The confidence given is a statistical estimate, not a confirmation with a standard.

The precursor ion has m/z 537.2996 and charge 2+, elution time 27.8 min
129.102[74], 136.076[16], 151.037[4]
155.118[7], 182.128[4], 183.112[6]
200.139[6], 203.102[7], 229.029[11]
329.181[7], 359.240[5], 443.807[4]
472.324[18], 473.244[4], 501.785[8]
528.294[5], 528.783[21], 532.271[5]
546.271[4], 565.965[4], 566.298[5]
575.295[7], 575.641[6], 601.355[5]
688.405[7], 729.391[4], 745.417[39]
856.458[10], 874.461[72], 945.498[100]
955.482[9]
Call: KAEGSEIRLA
ID confidence: 99%
Mods: none
Intensity explained: 62%
Bonds covered: 6 of 9
Source protein: Protein disulfide-isomerase (P4HB, P07237)
Position in protein: 71-80
Organism: Homo sapiens
What each peak is: 182.128 b2-H2O | 183.112 b2-NH3 | 200.139 b2 | 329.181 b3 | 359.240 y3 | 472.324 y4 | 528.294 parent-H2O++ | 528.783 parent-NH3++ | 688.405 y6 | 745.417 y7 | 856.458 y8-H2O | 874.461 y8 | 945.498 y9

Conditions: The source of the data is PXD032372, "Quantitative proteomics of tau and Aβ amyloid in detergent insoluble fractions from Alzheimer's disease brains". Sample: Homo sapiens. Experimental condition: material: frontal cortex; clinical group: Alzheimer's disease. The digestion used Lys-N. The mass spectrometer used was Orbitrap Eclipse, with HCD as the fragmentation method.